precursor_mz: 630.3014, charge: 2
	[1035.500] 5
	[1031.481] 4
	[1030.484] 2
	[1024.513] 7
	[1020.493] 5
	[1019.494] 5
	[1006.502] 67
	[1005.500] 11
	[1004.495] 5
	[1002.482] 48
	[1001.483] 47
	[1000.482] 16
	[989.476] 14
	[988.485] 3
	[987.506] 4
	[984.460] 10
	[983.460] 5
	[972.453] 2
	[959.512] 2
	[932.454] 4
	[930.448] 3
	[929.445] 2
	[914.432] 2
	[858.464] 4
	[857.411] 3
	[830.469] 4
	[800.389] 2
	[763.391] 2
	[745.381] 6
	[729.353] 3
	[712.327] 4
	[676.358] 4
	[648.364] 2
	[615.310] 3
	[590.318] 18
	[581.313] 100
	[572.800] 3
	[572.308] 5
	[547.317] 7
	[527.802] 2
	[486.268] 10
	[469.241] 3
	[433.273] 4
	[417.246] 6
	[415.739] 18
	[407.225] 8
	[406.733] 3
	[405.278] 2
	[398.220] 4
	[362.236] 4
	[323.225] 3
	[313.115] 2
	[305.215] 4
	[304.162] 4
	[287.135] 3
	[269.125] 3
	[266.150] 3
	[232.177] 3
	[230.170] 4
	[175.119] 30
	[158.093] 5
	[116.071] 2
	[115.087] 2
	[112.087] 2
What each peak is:
mz,ion
175.119,y1
304.162,y2
417.246,y3
362.236,b1
433.273,b2
547.317,b3
676.358,b4
158.093,y1-NH3
287.135,y2-NH3
486.268,y4-H3PO4
615.310,y5-H3PO4
729.353,y6-H3PO4
800.389,y7-H3PO4
745.381,b5-H3PO4
858.464,b6-H3PO4
987.506,b7-H3PO4
405.278,a2
648.364,a4
581.313,parent-H3PO4^2
112.087,imm R-NH3
305.215,intact tag
Best hit: (tmtpro)-GANES(ph)LER
Probability correct: 99%
PTMs: a TMTpro tag on the N-terminus and phosphorylation on S5 | Molecular formula: C42[13C]7H84N13[15N]2O21P | Share of listed intensity explained: 37% | Protein match: Alpha-internexin (INA, Q16352) | Protein positions: 331-338 | Precursor neutral mass: 1258.588 Da

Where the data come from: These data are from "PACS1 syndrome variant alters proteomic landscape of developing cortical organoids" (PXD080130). Species: Homo sapiens. Recorded for this sample: material: cortical organoids. For digestion, trypsin was used. Which instrument and fragmentation? Orbitrap Fusion Lumos and HCD.